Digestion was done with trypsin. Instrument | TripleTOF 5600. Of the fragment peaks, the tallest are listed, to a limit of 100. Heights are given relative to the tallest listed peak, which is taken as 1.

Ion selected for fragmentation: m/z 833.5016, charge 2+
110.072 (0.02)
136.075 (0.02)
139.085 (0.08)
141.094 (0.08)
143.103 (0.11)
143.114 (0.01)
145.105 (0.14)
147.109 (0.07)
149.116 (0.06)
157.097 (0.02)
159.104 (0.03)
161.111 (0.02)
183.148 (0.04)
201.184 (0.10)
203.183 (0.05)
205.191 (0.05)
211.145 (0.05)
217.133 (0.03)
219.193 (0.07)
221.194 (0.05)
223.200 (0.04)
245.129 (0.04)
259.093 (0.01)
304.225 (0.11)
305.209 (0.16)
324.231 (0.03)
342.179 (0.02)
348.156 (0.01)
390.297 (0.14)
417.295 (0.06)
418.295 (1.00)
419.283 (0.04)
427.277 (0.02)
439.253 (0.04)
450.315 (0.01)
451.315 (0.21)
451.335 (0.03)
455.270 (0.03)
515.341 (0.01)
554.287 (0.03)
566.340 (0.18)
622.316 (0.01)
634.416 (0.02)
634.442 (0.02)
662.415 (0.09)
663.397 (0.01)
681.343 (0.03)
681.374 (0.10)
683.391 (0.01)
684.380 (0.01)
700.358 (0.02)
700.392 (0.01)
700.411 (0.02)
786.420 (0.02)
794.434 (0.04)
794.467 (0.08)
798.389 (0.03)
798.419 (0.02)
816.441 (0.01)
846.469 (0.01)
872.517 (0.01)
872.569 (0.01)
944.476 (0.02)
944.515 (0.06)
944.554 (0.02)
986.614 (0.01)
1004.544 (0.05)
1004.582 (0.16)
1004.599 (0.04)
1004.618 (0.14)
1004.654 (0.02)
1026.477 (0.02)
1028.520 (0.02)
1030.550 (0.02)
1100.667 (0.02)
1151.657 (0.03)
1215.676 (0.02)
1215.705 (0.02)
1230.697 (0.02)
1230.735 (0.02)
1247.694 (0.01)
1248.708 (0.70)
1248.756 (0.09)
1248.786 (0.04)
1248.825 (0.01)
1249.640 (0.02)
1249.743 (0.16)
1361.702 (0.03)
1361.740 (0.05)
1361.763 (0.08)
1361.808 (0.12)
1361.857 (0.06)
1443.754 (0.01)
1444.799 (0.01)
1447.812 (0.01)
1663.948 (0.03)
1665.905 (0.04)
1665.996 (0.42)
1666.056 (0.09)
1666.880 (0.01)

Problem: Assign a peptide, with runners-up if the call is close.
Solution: {"(itraq8)-LPFPIIDDK(itraq8)": "99%"}

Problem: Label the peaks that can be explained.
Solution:
183.148,int PI-CO
211.145,int PI
217.133,int PF-CO
245.129,int PF
305.209,tag ion
342.179,int PFP
390.297,a1
418.295,b1
439.253,int PIID
451.315,y1
515.341,b2
566.340,y2
634.416,a3
662.415,b3
681.374,y3
794.467,y4
872.569,b5
1004.599,y6
1100.667,b7
1151.657,y7
1215.705,b8
1230.697,y8-H2O
1248.708,y8
1665.996,precursor

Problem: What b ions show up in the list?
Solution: b1, b2, b3, b5, b7 and b8.

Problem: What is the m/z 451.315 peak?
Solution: m/z 451.315 is due to y1, that is, the last residue (K), charge 1+.

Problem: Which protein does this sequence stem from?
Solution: Peroxiredoxin-6 (PRDX6, A0ABI7WE97), residues 120 to 128.

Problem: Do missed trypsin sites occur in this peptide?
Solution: Missed cleavages: none.